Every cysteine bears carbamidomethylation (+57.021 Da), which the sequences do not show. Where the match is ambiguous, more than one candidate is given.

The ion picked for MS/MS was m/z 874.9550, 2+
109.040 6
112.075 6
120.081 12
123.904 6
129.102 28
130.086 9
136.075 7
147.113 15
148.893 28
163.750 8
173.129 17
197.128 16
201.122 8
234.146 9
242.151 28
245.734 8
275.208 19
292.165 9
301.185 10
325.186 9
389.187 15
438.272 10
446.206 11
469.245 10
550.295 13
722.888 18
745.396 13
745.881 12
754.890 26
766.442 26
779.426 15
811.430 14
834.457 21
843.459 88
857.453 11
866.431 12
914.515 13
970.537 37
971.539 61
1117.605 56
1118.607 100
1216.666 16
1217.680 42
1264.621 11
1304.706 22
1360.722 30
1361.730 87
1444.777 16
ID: GALM(+15.99)GSVFGFGTGLYKK [0.99]
PTMs: oxidation on M4
Calculated monoisotopic mass: 1747.8967 Da
Mass error: -0.7 ppm
Bonds covered: 10 of 16
Protein: Uncharacterized protein (KIW84_020287, A0A9D4Y4L1)
Protein positions: 47-63
Order taken from the database: G1-L3, G9-F10, G11-L14
Identified fragments: immonium F = 120.081; y_1-H2O = 129.102; y_1-NH3 = 130.086; immonium Y = 136.075; y_1 = 147.113; b_3 = 242.151; y_2 = 275.208; b_4-CH4SO = 325.186; b_4 = 389.187; y_3 = 438.272; b_5 = 446.206; y_10-H2O++ = 550.295; y_14-NH3++ = 745.881; y_7 = 766.442; precursor-NH3++ = 866.431; y_9 = 970.537; y_10 = 1117.605; y_11 = 1216.666; y_13 = 1360.722

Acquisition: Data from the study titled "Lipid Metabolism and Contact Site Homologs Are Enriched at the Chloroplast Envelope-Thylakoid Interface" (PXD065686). This sample is of Lathyrus oleraceus origin. Digestion protease: trypsin. Note that the instrument was Orbitrap Eclipse.